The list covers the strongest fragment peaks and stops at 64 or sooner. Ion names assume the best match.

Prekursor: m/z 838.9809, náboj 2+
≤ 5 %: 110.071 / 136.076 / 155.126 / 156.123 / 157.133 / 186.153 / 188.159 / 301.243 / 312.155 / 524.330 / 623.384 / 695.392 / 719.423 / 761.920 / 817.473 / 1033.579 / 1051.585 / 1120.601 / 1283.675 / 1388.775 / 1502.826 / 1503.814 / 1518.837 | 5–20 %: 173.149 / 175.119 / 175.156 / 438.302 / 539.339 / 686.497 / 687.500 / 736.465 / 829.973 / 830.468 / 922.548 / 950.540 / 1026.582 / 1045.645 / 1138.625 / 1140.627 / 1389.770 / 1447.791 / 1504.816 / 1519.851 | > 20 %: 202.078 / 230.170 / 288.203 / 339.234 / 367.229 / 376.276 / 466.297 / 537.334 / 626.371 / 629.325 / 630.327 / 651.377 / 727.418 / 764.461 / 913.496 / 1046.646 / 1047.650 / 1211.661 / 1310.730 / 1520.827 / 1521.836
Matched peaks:
- y1 +K[TMT6plex], 376.276
- y2 +Y, 539.339
- y3 +S, 626.371
- y4 +T, 727.418
- y5 +W, 913.496
- y6 +L, 1026.582
- y7 +N, 1140.627
- y8 +A, 1211.661
- y9 +V, 1310.730
- b1 +[TMT6plex]-H, 367.229
- b2 +V, 466.297
- b3 +A, 537.334
- b4 +N, 651.377
- b5 +L, 764.461
- b6 +W, 950.540
- b7 +T, 1051.585
- b8 +S, 1138.625
- b7-H2O, 1033.579
- b8-H2O, 1120.601
- b9-H2O, 1283.675
- a1, 339.234
- a2, 438.302
- a4, 623.384
- a5, 736.465
- a6, 922.548
- precursor-H2O²⁺, 829.973
- precursor-NH3²⁺, 830.468
- Imm-H, 110.071
- Imm-Y, 136.076
- whole tag, 230.170
Assignment: [TMT6plex]-HVANLWTSYK[TMT6plex] [firm]
Formula: C73[13C]8H123N17[15N]2O19
Bonds covered: 9 of 9
Residues the ladder does not order: none

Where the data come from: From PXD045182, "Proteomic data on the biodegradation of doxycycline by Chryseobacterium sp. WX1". The sample is from Chryseobacterium sp. P567. The sample: strain: WX1; material: cells; time: 24 h; medium: doxycycline degradation medium. Proteolytic enzyme: trypsin. Setup: Orbitrap Exploris 480, HCD.